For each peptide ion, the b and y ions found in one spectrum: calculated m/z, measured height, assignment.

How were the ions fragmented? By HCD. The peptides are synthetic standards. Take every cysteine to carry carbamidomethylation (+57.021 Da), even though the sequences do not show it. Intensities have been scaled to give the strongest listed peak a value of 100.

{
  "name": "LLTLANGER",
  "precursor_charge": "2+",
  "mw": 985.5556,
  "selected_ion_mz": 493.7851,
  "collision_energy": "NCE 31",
  "x": [175.119, 227.175, 328.223, 330.177, 361.183, 380.701, 475.226, 546.263, 659.347, 760.395, 873.479],
  "int": [6, 24, 9, 2, 4, 1, 15, 52, 30, 100, 9],
  "ion": ["y1", "b2", "b3", "y6++", "y3", "y7++", "y4", "y5", "y6", "y7", "y8"]
}

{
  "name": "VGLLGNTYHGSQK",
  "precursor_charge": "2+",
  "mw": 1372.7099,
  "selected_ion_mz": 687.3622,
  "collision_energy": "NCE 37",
  "x": [147.113, 157.097, 270.181, 275.171, 362.203, 383.265, 410.701, 419.225, 467.723, 496.233, 552.775, 556.284, 609.317, 637.828, 719.347, 820.395, 934.438, 991.459, 1099.553, 1104.543, 1217.627, 1274.649],
  "int": [16, 29, 75, 4, 13, 2, 3, 55, 4, 13, 17, 70, 2, 4, 27, 23, 19, 100, 1, 33, 2, 6],
  "ion": ["y1", "b2", "b3", "y2", "y3", "b4", "y7++", "y4", "y8++", "y9++", "y10++", "y5", "y11++", "y12++", "y6", "y7", "y8", "y9", "b11", "y10", "y11", "y12"]
}

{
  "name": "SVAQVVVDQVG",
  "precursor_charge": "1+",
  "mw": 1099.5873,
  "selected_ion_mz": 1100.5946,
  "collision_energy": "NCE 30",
  "x": [187.108, 258.145, 303.166, 386.203, 485.272, 584.340, 616.330, 683.409, 798.436, 926.494],
  "int": [23, 11, 5, 69, 100, 60, 4, 15, 11, 9],
  "ion": ["b2", "b3", "y3", "b4", "b5", "b6", "y6", "b7", "b8", "b9"]
}

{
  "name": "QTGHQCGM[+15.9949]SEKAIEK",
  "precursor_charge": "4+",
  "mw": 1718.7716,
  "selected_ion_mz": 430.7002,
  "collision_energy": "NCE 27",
  "x": [147.113, 276.155, 390.183, 402.727, 460.277, 478.555, 497.562, 504.755, 525.229, 531.245, 584.770, 588.372, 648.800, 804.446],
  "int": [36, 12, 8, 19, 21, 12, 100, 33, 16, 42, 18, 14, 10, 10],
  "ion": ["y1", "y2", "y10+++", "y7++", "y4", "y12+++", "y13+++", "y9++", "b14+++", "y14+++", "y10++", "y5", "y11++", "y7"]
}

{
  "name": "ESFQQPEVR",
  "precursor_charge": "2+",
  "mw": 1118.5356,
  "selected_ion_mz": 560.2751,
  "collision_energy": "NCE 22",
  "x": [175.119, 217.082, 274.187, 364.150, 378.704, 403.230, 452.238, 492.209, 495.754, 500.283, 620.267, 628.341, 756.400, 903.468],
  "int": [7, 4, 5, 2, 6, 2, 18, 6, 3, 100, 10, 29, 10, 4],
  "ion": ["y1", "b2", "y2", "b3", "y6++", "y3", "y7++", "b4", "y8++", "y4", "b5", "y5", "y6", "y7"]
}

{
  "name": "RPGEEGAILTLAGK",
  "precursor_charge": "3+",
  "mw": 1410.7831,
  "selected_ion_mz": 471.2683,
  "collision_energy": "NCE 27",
  "x": [147.113, 204.134, 245.155, 254.161, 275.171, 285.138, 301.697, 313.648, 349.167, 358.239, 388.255, 405.709, 440.225, 462.251, 489.303, 512.775, 569.268, 602.387, 626.289, 697.326, 715.471, 786.508, 810.410, 843.530, 923.495],
  "int": [3, 9, 2, 4, 17, 1, 8, 6, 20, 4, 18, 8, 6, 6, 64, 4, 6, 83, 33, 100, 20, 2, 41, 2, 4],
  "ion": ["y1", "y2", "y5++", "b2", "y3", "b5++", "y6++", "b6++", "b7++", "y7++", "y4", "b8++", "b4", "b9++", "y5", "b10++", "b5", "y6", "b6", "b7", "y7", "y8", "b8", "y9", "b9"]
}

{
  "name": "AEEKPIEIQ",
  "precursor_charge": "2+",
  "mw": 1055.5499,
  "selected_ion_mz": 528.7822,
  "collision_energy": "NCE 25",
  "x": [147.076, 201.087, 260.160, 330.130, 389.203, 399.206, 455.748, 458.225, 493.264, 599.340, 668.361, 727.435, 797.404, 856.477, 910.488, 985.520],
  "int": [100, 26, 36, 6, 3, 10, 6, 4, 1, 8, 11, 8, 67, 32, 93, 1],
  "ion": ["y1", "b2", "y2", "b3", "y3", "b7++", "b8++", "b4", "y8++", "y5", "b6", "y6", "b7", "y7", "b8", "y8"]
}

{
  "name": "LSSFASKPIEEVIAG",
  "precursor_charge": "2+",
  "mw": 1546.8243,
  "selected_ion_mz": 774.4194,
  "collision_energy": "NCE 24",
  "x": [147.076, 201.123, 260.160, 288.155, 359.229, 435.224, 506.261, 530.787, 593.293, 595.309, 630.845, 644.843, 701.385, 721.388, 736.903, 827.451, 931.525, 955.546, 1042.578, 1060.567, 1113.615, 1189.610, 1260.683, 1288.678, 1401.762],
  "int": [5, 4, 17, 1, 1, 2, 7, 3, 7, 78, 30, 100, 29, 8, 13, 3, 4, 1, 3, 4, 2, 31, 2, 50, 3],
  "ion": ["y2", "b2", "y3", "b3", "y4", "b4", "b5", "b10++", "b6", "b11++", "y12++", "b12++", "b13++", "b7", "b14++", "y8", "b9", "y9", "y10", "b10", "y11", "b11", "y12", "b12", "b13"]
}